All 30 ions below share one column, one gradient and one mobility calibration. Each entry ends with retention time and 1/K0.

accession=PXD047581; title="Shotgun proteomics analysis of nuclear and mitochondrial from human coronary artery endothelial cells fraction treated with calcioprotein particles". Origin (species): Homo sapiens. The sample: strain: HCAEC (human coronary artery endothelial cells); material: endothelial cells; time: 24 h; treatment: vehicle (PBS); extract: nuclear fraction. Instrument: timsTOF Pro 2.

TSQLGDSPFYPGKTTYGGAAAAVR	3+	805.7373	28.4	0.942
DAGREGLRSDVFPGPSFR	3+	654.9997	26.9	0.882
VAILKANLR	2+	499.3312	16.4	0.872
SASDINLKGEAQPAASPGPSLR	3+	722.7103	21.2	0.884
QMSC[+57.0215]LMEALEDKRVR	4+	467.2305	27.0	0.781
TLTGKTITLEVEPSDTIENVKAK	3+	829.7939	29.6	1.054
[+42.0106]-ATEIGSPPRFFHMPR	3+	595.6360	35.9	0.866
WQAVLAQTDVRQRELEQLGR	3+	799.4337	29.7	1.008
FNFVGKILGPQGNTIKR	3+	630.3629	28.9	0.905
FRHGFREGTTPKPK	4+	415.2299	7.3	0.759
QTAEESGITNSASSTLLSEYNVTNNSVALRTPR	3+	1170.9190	39.1	1.102
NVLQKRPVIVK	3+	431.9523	11.0	0.795
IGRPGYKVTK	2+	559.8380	7.7	0.902
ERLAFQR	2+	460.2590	10.0	0.819
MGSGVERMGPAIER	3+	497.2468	15.5	0.756
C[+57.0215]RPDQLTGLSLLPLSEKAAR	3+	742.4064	36.4	1.037
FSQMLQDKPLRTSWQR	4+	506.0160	22.7	0.805
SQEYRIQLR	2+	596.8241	14.2	0.910
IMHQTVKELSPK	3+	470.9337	9.8	0.811
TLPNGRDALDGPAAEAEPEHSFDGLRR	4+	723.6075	25.7	0.958
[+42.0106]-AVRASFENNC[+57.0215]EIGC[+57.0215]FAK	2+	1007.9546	32.6	1.163
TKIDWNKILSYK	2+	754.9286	30.9	1.020
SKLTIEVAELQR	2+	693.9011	24.4	0.980
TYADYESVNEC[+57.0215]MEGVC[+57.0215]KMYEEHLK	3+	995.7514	38.4	1.031
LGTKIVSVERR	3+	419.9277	10.1	0.758
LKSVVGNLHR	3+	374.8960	9.5	0.713
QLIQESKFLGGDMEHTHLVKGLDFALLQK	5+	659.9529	42.5	0.970
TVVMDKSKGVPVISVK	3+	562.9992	21.5	0.875
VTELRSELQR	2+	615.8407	11.6	0.954
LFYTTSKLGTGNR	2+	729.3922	17.2	1.059